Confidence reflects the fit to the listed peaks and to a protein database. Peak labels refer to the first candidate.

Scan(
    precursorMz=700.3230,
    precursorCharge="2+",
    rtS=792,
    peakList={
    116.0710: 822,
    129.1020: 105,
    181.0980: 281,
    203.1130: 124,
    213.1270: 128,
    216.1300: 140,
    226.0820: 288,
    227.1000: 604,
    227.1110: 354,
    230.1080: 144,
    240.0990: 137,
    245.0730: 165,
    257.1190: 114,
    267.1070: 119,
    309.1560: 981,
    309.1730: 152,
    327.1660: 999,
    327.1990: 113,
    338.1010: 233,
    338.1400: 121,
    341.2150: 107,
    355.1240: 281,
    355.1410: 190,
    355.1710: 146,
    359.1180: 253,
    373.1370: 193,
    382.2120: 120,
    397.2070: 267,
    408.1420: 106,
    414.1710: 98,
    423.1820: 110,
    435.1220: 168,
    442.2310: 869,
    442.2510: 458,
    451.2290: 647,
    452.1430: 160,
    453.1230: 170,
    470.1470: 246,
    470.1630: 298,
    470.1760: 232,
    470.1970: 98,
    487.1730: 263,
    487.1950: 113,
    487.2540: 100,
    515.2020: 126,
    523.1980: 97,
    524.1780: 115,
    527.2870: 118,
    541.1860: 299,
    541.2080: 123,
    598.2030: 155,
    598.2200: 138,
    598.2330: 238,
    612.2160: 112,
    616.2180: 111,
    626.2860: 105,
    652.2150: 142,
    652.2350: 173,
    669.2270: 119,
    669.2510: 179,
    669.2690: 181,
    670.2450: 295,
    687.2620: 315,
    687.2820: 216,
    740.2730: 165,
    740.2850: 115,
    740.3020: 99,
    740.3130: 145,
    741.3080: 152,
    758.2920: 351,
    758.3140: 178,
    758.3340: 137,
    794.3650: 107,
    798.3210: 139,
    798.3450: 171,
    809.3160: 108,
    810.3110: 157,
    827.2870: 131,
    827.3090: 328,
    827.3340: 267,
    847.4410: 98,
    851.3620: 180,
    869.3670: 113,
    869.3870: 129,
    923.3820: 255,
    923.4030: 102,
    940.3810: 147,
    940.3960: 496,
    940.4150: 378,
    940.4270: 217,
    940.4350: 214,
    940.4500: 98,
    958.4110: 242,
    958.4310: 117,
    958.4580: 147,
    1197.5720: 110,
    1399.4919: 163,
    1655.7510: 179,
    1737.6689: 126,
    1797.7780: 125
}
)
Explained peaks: 116.07: y1 +P, 442.23: y4 +PTQ, 373.14: b3 +ENE, 616.22: b6 +DAG, 687.26: b7 +A, 758.29: b8 +A, 958.41: b10 +SL, 227.10: y2-NH3, 327.17: y3-H2O, 226.08: b2-H2O, 355.12: b3-H2O, 470.15: b4-H2O, 541.19: b5-H2O, 598.20: b6-H2O, 669.25: b7-H2O, 740.29: b8-H2O, 827.31: b9-H2O, 940.40: b10-H2O, 359.12: int NED
Rank 1: ENEDAGAASLPTQP, 0.90
Molecular formula: C57H90N16O25; Monoisotopic mass: 1398.6263 Da; Error: +3.7 ppm; Share of listed intensity explained: 33%; Backbone bonds with an ion: 6 of 13; Protein: Vacuolar protein sorting-associated protein VTA1 homolog (VTA1, Q9NP79); Residues: 177-190; Measured neutral mass: 1398.631 Da

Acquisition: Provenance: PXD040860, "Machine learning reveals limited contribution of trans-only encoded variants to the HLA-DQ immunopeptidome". organism=Homo sapiens. HLA-DQ-bound peptides were purified with an HLA-DQ-specific antibody from 16 HLA-homozygous B lymphoblastoid cell lines covering 14 frequent HLA-DQ molecules. The data were used to train and evaluate a peptide presentation predictor and to test whether trans-only HLA-DQ alpha/beta variants contribute to the HLA-DQ immunopeptidome. Each cell line's eluate was fractionated by reversed-phase HPLC, and each fraction was run separately. Experimental condition: run type: fraction series; strain: IHW09090; material: HLA-homozygous B lymphoblastoid cells; medium: RPMI with 15% fetal bovine serum and sodium pyruvate; extract: HLA-DQ-bound peptides (SPVL3 antibody affinity eluate); fraction: RP-HPLC fraction 18. The analysis was done without digesting the sample with a protease. For these measurements the instrument was TripleTOF 5600.